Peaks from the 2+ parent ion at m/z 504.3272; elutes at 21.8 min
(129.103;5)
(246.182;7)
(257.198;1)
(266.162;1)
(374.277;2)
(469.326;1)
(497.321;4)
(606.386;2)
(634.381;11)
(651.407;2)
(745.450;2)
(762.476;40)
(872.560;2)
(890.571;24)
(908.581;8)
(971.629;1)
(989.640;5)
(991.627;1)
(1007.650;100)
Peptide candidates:
  RVAGIHKKV (confidence 99%)
Modifications: none
Formula: C45H82N16O10
Precursor mass error: -0.1 ppm
Matched intensity: 90%
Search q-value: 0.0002
Protein match: Large ribosomal subunit protein eL13 (RPL13, P26373)
Position in protein: 82-90
Species: Homo sapiens
Stretches of unproven order: R1-I5
Fragment matches: 246.182 -> y2, 257.198 -> int KK, 266.162 -> int HK, 374.277 -> y3, 469.326 -> a5, 497.321 -> b5, 606.386 -> a6, 634.381 -> b6, 745.450 -> b7-NH3, 762.476 -> b7, 872.560 -> b8-H2O, 890.571 -> b8, 1007.650 -> prec

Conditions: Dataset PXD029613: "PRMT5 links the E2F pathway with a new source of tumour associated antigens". Sample organism: Homo sapiens. Sample conditions: strain: HCT116; material: colon cancer cells. Prep note: protease digestion skipped. Spectra from Orbitrap Fusion Lumos.